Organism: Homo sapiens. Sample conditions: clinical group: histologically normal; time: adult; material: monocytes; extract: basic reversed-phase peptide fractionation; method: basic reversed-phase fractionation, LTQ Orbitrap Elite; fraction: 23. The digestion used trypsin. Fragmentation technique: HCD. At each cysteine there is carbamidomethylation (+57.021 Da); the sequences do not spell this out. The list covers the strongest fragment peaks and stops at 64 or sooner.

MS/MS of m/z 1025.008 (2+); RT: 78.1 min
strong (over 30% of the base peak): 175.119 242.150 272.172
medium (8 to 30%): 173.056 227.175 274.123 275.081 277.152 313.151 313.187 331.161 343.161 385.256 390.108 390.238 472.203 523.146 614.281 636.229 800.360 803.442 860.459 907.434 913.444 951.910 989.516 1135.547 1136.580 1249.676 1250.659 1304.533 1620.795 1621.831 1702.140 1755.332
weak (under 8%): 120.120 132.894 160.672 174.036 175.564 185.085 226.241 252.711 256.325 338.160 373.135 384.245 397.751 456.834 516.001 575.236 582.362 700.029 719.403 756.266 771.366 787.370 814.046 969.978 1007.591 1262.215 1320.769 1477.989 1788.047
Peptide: (carb)-VVAGDEWLFEGPGTYIPR (confidence 0.99)
Modifications: carbamylation on the N-terminus
Formula: C95H137N23O28
Matched intensity: 42%
Bonds covered: 11 of 17
Taxon: Homo sapiens
Assigned peaks: 175.12 -> y1; 242.15 -> b2; 272.17 -> y2; 313.15 -> internal GPGT; 313.19 -> b3; 343.16 -> internal VAGD; 373.14 -> internal AGDE; 385.26 -> y3; 614.28 -> b6; 800.36 -> b7; 803.44 -> y7; 860.46 -> y8; 913.44 -> b8; 989.52 -> y9; 1136.58 -> y10; 1249.68 -> y11